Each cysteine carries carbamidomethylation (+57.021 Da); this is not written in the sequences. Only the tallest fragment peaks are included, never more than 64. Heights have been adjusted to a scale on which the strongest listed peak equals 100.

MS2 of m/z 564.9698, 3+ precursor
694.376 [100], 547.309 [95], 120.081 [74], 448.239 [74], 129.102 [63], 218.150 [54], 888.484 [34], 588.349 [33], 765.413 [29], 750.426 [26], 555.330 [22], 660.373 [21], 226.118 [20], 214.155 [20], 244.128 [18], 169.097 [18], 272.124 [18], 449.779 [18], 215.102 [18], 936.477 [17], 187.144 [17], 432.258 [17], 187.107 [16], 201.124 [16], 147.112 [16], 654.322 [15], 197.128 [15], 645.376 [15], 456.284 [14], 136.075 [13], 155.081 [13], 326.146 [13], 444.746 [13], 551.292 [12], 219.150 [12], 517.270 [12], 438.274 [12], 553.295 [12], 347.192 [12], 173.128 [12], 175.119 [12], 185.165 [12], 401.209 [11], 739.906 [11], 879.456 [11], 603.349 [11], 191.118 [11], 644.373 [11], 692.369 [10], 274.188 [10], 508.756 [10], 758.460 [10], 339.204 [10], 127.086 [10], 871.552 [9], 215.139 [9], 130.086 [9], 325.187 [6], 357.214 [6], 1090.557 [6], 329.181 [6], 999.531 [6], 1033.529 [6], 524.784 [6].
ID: VDKIFGPGNAFVTEAK
Conf.: almost certain
Mass error: -0.4 ppm
Intensity explained: 62%
Bonds covered: 13 of 15
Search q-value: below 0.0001
From protein: Histidinol dehydrogenase (hisD, Q8X8T3)
Protein positions: 203-218
Measured neutral mass: 1691.888 Da
Peak assignments:
694.376 [100] y6+, 547.309 [95] y5+, 120.081 [74] immonium F, 448.239 [74] y4+, 129.102 [63] y1-H2O+, 218.150 [54] y2+, 888.484 [34] ?, 588.349 [33] ?, 765.413 [29] y7+, 750.426 [26] ?, 555.330 [22] ?, 660.373 [21] b6+, 226.118 [20] ?, 214.155 [20] ?, 244.128 [18] int DK, 169.097 [18] ?, 272.124 [18] ?, 449.779 [18] ?, 215.102 [18] b2+, 936.477 [17] y9+, 187.144 [17] ?, 432.258 [17] ?, 187.107 [16] a2+, 201.124 [16] y2-NH3+, 147.112 [16] y1+, 654.322 [15] ?, 197.128 [15] ?, 645.376 [15] ?, 456.284 [14] b4+, 136.075 [13] ?, 155.081 [13] int GP, 326.146 [13] int GPGN, 444.746 [13] ?, 551.292 [12] ?, 219.150 [12] ?, 517.270 [12] y10++, 438.274 [12] b4-H2O+, 553.295 [12] ?, 347.192 [12] y3+, 173.128 [12] ?, 175.119 [12] ?, 185.165 [12] ?, 401.209 [11] ?, 739.906 [11] y14++, 879.456 [11] y8+, 603.349 [11] b5+, 191.118 [11] ?, 644.373 [11] ?, 692.369 [10] ?, 274.188 [10] ?, 508.756 [10] y10-NH3++, 758.460 [10] ?, 339.204 [10] ?, 127.086 [10] int GP-CO, 871.552 [9] ?, 215.139 [9] ?, 130.086 [9] y1-NH3+, 325.187 [6] b3-H2O+, 357.214 [6] int DKI, 1090.557 [6] y11+, 329.181 [6] y3-H2O+, 999.531 [6] b10+, 1033.529 [6] y10+, 524.784 [6] ?.

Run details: In terms of species, the sample is from Escherichia coli. Digestion protease: trypsin. Spectra were recorded on Q Exactive Plus using HCD fragmentation.